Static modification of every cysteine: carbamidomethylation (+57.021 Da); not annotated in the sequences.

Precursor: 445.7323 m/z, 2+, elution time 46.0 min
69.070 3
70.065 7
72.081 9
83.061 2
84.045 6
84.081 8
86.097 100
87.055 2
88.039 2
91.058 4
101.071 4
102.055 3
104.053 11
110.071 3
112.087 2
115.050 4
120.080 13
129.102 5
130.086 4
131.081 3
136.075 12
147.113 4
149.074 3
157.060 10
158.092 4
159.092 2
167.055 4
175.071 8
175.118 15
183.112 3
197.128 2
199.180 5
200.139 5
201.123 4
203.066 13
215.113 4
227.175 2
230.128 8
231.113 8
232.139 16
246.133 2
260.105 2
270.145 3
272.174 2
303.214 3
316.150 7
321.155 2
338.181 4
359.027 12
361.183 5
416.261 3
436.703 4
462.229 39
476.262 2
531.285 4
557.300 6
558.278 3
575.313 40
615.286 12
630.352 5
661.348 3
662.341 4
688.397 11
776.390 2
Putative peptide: SDILTEGR - 99%
Chemical formula: C36H63N11O15
Monoisotopic mass: 889.4505 Da
Error: -0.5 ppm
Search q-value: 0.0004
Protein: VWFA domain-containing protein (MEDL_41568, A0A8S3T3Z8)
Residues: 526-533
Taxon: Mytilus edulis
Observed mass: 889.450 Da
Assigned peaks: [(84.05, "E-H2O immonium"), (86.10, "L/I immonium"), (88.04, "D immonium"), (102.06, "E immonium"), (112.09, "R-NH3 immonium"), (158.09, "y1-NH3"), (175.07, "a2"), (175.12, "y1"), (199.18, "int(IL-CO)"), (203.07, "b2"), (215.11, "y2-NH3"), (227.18, "int(IL)"), (232.14, "y2"), (316.15, "b3"), (361.18, "y3"), (462.23, "y4"), (557.30, "y5-H2O"), (575.31, "y5"), (688.40, "y6")]

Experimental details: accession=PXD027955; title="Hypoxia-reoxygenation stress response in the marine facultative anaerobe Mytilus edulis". Organism: Mytilus edulis. Protease: trypsin. The peptides were measured on Q Exactive.